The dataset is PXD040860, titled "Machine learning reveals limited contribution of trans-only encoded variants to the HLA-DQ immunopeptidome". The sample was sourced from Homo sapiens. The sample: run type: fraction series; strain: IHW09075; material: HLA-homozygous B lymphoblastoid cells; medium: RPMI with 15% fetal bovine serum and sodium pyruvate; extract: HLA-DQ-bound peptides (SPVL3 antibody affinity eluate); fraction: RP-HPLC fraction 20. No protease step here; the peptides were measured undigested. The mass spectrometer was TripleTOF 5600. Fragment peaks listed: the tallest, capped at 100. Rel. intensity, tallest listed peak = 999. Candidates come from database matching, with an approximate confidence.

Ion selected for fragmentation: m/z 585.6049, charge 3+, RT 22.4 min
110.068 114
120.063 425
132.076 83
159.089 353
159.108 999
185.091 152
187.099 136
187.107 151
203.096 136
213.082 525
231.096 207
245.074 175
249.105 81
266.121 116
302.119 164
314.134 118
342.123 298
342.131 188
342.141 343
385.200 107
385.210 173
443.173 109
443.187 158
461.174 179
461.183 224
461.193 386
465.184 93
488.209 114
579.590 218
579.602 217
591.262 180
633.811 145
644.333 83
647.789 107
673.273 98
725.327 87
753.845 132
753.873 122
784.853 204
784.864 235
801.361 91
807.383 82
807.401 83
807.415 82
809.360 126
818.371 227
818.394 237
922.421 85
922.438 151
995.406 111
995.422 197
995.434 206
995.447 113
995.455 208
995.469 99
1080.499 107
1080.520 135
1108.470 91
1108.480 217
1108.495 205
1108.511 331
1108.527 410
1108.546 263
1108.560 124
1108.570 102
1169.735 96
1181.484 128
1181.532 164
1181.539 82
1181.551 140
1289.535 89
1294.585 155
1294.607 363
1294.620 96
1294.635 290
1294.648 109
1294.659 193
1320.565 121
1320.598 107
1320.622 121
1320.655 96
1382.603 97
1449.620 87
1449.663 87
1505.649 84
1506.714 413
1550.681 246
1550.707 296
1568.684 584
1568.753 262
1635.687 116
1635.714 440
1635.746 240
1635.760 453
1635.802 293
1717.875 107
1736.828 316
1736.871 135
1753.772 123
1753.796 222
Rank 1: SVWDYAHQHGIPDET
Conf.: very high
Formula: C78H107N21O26; Monoisotopic mass: 1753.7696 Da; Precursor mass error: +13.2 ppm; Matched intensity: 34%; Protein's organism: Homo sapiens
Fragment ions:
- a2, 159.108
- y13, 1568.684
- b14, 1635.714
- y1, 120.063
- b13, 1506.714
- b11, 1294.607
- immonium W, 159.089
- y13-H2O, 1550.681
- b14^2, 818.371
- y4, 461.183
- parent-H2O^3, 579.590
- y2-H2O, 231.096
- y13^2, 784.853
- PDE internal, 342.131
- b10^2, 591.262
- b10, 1181.532
- b2, 187.107
- b13^2, 753.845
- b14-H2O^2, 809.360
- b4, 488.209
- y4-H2O, 443.173
- b11^2, 647.789
- y12, 1382.603
- WDY internal, 465.184
- y2, 249.105